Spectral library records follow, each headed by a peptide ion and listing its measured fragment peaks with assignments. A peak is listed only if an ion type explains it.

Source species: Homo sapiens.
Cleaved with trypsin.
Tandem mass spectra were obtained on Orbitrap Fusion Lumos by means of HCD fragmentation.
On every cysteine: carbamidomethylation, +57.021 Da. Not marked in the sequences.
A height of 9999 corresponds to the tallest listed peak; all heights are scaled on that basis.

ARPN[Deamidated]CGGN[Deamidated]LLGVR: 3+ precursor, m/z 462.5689
```text
133.043=558 "immonium C(cam)"
143.118=1631 "internal LG-CO"
158.092=1212 "y1-NH3"
171.113=549 "internal LG"
175.119=4895 "y1"
211.119=2688 "b2-NH3"
213.087=723 "internal PN[Deamidated]"
228.145=1742 "b2"
274.187=521 "y2"
314.182=1334 "y3-NH3"
329.142=790 "b6(2+)"
331.209=9721 "y3"
427.267=536 "y4-NH3"
440.225=2810 "b4"
444.293=9325 "y4"
557.377=2995 "y5"
600.255=850 "b5"
602.187=1120 "internal PN[Deamidated]CGGN[Deamidated]"
657.278=705 "b6"
672.405=1401 "y6"
714.298=1233 "b7"
729.426=964 "y7"
786.448=972 "y8"
829.326=9999 "b8"
942.410=1551 "b9"
```
ID confidence: 0.98